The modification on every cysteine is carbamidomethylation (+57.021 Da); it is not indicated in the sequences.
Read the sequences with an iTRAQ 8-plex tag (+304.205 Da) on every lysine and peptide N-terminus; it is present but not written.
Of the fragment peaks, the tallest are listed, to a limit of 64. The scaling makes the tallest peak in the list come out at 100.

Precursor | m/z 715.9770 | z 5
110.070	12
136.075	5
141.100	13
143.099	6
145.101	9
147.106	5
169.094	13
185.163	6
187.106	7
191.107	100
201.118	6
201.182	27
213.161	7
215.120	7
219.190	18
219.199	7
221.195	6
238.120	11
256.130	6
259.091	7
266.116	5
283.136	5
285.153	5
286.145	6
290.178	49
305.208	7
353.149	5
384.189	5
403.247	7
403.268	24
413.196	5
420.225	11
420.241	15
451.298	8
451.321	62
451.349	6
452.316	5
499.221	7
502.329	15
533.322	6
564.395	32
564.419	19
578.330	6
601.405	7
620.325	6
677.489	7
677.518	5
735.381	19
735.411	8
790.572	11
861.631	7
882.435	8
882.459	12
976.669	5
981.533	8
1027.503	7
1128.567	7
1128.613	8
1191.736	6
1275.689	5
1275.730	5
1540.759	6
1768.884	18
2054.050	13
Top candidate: DLSDFVFFHQLDVADPASVASLADFIK
P(correct): 0.90
Modifications: only the fixed ones
Formula: C152[13C]14H251N37[15N]2O48
Residues whose order the peaks leave open: S3-D4, F8-Q10, L11-D12, V13-D15, P16-F25
Fragment annotation: 110.070: imm H; 238.120: int. PAS-H2O; 256.130: int. PAS; 420.241: b1; 451.321: y1; 533.322: b2; 564.395: y2; 735.381: b4; 882.459: b5; 981.533: b6; 1027.503: b15^2; 1128.567: b7; 1540.759: b10; 1768.884: b12; 2054.050: b15

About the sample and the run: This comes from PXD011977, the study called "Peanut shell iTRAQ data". The sample was taken from Arachis hypogaea. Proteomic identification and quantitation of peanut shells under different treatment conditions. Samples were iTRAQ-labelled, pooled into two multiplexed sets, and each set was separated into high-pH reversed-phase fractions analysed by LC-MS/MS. The protease used was trypsin. MS used: TripleTOF 5600.